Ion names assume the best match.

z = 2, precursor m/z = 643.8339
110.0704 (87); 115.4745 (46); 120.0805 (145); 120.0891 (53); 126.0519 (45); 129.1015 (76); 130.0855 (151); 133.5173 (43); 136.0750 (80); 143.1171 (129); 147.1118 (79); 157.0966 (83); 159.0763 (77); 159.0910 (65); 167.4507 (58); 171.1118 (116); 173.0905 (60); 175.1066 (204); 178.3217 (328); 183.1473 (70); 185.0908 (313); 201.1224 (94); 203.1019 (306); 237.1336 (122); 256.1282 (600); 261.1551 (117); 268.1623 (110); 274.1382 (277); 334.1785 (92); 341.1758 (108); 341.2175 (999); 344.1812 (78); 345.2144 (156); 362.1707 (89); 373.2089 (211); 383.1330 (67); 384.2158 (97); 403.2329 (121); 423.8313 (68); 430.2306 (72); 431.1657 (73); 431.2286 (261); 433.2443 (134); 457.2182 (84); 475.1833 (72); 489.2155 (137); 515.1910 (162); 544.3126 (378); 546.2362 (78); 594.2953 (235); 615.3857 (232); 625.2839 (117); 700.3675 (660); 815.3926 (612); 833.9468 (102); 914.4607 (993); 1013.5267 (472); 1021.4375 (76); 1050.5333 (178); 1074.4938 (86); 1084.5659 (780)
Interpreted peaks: y3 at 341.2175, y8 at 914.4607, y10 at 1084.5659, y6 at 700.3675, y7 at 815.3926, b3-18 at 256.1282, y9 at 1013.5267, b2-18 at 185.0908, b2 at 203.1019, b3 at 274.1382, b4 at 373.2089, a2 at 175.1066, a4 at 345.2144, y1-17 at 130.0855, F immonium at 120.0805, internal AV-28 at 143.1171, internal AV at 171.1118, y1 at 147.1118, y1-18 at 129.1015, internal DPFD at 475.1833, internal TA at 173.0905
Peptide call: TTAVVDPFDPPK
Estimated confidence: very high, 99%
Alternatives: none
Modified residues: none | Error: -1.7 ppm | Matched intensity: 62% | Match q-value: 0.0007 | Order not shown by the fragments: P7-D9

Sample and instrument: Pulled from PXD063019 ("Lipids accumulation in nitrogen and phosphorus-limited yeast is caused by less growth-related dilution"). The study's record names Yarrowia lipolytica and Rhodotorula toruloides. Recorded for this sample: strain: IFO0880; material: cells; method: label-free data-dependent acquisition, Orbitrap Fusion Lumos. Digestion: trypsin. The method of fragmentation was HCD.